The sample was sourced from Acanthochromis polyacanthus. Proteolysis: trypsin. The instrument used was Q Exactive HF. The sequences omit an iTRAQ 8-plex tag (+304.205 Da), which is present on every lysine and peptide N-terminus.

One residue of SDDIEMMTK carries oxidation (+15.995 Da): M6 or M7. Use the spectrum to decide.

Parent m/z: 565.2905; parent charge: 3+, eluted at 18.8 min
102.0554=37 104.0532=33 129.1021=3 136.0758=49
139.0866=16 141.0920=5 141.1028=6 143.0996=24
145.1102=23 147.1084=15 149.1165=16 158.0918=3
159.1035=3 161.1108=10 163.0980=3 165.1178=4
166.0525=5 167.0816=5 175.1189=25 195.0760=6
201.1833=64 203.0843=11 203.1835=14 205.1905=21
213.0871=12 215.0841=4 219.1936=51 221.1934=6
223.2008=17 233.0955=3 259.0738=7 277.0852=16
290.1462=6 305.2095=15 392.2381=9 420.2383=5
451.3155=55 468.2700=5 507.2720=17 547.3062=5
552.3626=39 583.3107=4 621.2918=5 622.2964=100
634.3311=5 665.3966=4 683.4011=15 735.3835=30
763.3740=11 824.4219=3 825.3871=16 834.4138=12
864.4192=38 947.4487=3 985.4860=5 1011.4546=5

The peptide is SDDIEM[Oxidation]MTK, with the modification on M6. A modification at M6 accounts for y3+ at 683.4011 and b6+ at 1011.4546, whereas one at M7 does not.

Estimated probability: 0.99
Marked peaks: b3+ at 622.2964 | y1+ at 451.3155 | y2+ at 552.3626 | b5+ at 864.4192 | E immonium at 102.0554 | M immonium at 104.0532 | b4+ at 735.3835 | b2+ at 507.2720 | intact tag at 305.2095 | y3+ at 683.4011 | b1+ at 392.2381 | b6+ at 1011.4546 | y3-H2O+ at 665.3966